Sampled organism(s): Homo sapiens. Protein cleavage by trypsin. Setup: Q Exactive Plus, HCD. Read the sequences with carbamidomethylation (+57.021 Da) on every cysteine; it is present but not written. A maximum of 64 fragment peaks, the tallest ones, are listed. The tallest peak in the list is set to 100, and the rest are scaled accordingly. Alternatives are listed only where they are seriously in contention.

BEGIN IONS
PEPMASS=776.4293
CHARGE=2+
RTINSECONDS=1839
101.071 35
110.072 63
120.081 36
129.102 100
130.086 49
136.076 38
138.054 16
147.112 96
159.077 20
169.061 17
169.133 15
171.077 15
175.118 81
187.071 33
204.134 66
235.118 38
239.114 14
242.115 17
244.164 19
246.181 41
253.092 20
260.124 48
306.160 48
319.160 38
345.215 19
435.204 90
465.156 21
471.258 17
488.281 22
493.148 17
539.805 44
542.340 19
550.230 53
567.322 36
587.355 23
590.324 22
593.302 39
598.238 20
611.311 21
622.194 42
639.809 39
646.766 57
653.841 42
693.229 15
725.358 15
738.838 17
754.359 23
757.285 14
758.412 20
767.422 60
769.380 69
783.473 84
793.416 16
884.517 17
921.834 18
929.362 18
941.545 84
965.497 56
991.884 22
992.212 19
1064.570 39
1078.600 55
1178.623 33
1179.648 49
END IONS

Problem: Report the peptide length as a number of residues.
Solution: Number of residues: 15.

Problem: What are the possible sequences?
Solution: TGTITHGTPVVNQVK (confidence 0.99)

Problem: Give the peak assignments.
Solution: y1 147.11 | y2 246.18 | y4 488.28 | y5 587.36 | y7 783.47 | y8 884.52 | y9 941.55 | y10 1078.60 | y10^2 539.81 | y11 1179.65 | y11^2 590.32 | b2 159.08 | b3 260.12 | b6 611.31 | b8 769.38 | b10 965.50 | b11 1064.57 | b12 1178.62 | b13^2 653.84 | y1-H2O 129.10 | y1-NH3 130.09 | y4-NH3 471.26 | b3-H2O 242.12 | b6-H2O 593.30 | prec-H2O^2 767.42 | internal-TH 239.11 | imm. Q 101.07 | imm. H 110.07

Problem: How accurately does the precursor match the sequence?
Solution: Error in ppm: +1.5 (calculated m/z 776.4281).